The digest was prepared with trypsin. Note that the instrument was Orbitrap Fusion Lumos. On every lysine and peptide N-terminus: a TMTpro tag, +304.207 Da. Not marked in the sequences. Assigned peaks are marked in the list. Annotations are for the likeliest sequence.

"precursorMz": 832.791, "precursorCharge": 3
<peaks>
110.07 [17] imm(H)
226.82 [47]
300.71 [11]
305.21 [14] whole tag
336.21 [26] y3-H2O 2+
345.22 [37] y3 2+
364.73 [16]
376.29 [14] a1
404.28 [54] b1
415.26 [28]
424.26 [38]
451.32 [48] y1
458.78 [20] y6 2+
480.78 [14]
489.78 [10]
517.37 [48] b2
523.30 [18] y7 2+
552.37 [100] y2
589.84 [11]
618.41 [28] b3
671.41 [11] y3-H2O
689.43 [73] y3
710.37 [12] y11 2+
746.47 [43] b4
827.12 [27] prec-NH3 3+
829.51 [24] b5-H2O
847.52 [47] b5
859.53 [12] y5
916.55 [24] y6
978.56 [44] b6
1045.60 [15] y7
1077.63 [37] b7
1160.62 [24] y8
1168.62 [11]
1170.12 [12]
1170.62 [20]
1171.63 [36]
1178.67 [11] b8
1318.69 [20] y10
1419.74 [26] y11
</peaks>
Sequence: VLTQTMVTSADEGGLHTK - secure, 99%
PTMs: only the fixed ones
Molecular formula: C95[13C]14H184N24[15N]4O35S
Calculated monoisotopic mass: 2495.3551 Da
Intensity explained: 77%
Backbone bonds with an ion: 15 of 17
Neutral mass: 2495.351 Da